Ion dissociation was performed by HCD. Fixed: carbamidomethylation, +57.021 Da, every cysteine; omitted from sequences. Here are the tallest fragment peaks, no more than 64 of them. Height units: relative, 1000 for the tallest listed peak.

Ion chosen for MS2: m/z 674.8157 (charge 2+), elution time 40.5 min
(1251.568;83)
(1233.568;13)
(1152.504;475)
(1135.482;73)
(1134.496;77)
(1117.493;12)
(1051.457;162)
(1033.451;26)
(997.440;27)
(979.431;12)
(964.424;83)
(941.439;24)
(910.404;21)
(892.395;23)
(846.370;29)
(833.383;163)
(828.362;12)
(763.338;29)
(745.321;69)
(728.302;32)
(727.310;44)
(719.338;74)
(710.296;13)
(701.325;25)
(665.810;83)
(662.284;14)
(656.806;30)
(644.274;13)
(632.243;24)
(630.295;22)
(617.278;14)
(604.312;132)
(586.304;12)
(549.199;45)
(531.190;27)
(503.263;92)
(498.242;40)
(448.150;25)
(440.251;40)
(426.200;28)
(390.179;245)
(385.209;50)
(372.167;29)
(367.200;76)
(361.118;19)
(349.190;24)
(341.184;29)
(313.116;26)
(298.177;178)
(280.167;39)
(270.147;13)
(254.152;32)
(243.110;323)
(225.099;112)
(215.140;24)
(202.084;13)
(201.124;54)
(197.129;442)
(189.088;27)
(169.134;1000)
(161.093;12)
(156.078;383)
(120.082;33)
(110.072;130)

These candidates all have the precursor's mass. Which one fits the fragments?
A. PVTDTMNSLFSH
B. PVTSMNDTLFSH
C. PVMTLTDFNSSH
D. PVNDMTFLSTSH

The answer is B, PVTSMNDTLFSH. How many b and y ions match? 10 for A, 17 for B, 5 for C and 6 for D.

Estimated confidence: very high
Assigned peaks:
169.13  a2
1152.50  y10
197.13  b2
156.08  y1
243.11  y2
390.18  y3
298.18  b3
833.38  y7
1051.46  y9
604.31  y5
110.07  imm(H)
225.10  y2-H2O
503.26  y4
1251.57  y11
665.81  precursor-H2O^2+
964.42  y8
1134.50  y10-H2O
367.20  b4-H2O
719.34  y6
1135.48  y10-NH3
745.32  b7
201.12  internal-VT
385.21  b4
727.31  b7-H2O
498.24  b5-H2O
280.17  b3-H2O
120.08  imm(F)
728.30  b7-NH3
846.37  b8
372.17  y3-H2O
189.09  internal-TS
1033.45  y9-H2O
448.15  internal-SMND
701.33  y6-H2O
215.14  internal-TL
941.44  b9-H2O
630.30  b6
361.12  internal-MND
1233.57  y11-H2O
586.30  y5-H2O
828.36  b8-H2O
161.09  internal-TS-CO